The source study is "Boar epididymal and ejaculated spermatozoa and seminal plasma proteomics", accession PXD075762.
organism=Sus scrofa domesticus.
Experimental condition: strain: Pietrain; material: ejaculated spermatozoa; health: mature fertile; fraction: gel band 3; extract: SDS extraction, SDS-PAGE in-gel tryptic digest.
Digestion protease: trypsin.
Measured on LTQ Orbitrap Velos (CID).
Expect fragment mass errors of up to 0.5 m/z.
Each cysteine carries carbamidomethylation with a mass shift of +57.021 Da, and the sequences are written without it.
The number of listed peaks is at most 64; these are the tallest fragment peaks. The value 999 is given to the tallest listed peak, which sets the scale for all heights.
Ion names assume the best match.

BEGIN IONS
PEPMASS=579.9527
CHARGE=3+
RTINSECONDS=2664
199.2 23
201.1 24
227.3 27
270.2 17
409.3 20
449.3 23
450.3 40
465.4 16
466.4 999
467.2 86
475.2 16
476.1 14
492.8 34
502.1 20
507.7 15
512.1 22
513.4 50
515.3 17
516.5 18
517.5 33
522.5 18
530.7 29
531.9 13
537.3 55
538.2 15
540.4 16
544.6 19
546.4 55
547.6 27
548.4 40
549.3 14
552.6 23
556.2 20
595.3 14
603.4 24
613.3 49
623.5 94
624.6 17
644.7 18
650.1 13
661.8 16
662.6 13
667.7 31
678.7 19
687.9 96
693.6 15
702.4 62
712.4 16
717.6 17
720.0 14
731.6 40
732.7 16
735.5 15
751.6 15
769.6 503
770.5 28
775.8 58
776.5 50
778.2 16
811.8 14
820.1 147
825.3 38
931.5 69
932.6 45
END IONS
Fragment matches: 409.3 is y_3, 466.4 is y_4, 623.5 is y_11^2, 687.9 is y_12^2, 769.6 is y_13^2, 820.1 is y_14^2, 201.1 is b_2, 548.4 is y_5-NH3, 467.2 is y_4 13C, 549.3 is y_5-NH3 13C
Peptide: VTYENAYGQFVGPHR
Confidence in the match: probable, 90%
Other candidates: none close
Modified residues: none
Elemental formula: C79H112N22O23
Monoisotopic mass: 1736.8271 Da
Neutral mass: 1736.836 Da